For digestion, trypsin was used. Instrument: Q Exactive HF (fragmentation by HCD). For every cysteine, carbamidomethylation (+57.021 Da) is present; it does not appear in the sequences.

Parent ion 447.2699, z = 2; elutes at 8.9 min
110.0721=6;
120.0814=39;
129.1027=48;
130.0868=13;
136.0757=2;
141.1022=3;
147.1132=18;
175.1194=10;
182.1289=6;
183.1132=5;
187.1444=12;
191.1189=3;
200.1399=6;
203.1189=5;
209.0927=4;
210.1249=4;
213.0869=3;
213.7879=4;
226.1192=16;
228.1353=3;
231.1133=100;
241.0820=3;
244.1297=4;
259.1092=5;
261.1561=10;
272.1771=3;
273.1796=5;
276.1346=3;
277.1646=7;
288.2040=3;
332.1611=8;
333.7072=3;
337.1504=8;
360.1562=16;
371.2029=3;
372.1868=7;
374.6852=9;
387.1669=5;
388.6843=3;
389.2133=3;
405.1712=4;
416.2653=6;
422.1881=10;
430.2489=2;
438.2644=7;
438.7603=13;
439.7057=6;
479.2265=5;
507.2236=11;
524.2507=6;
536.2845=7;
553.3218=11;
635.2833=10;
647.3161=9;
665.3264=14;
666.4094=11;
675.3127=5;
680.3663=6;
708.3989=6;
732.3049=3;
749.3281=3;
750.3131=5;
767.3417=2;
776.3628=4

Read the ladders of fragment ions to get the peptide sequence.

The 2+ precursor ion, m/z 447.2699, has neutral mass 892.525 Da.

Reading from the C-terminal end, the y series starts at water plus a proton (19.018):
y1 175.1194: +156.1016 = R
y2 288.2040: +113.0846 = L/I
y3 416.2653: +128.0613 = Q
y4 553.3218: +137.0565 = H
y5 666.4094: +113.0876 = L/I
Remaining mass between the last y ion and MH+: 227.12 = a gap that fits A + R, or L/I + N, or Q + V (order open)

Partial sequence: <gap 227.12>LHQLR. L = Leu or Ile.

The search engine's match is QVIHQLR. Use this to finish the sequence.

QV accounts for the 227.12 gap (calc. 227.127).
Calculated mass 892.524 Da; observed 892.525 Da.

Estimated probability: 0.95
Peak labels:
110.0721 immonium H
175.1194 y1
200.1399 a2
210.1249 b2-18
228.1353 b2
277.1646 y4^2
288.2040 y2
333.7072 y5^2
416.2653 y3
438.2644 p-18^2
438.7603 p-17^2
553.3218 y4
666.4094 y5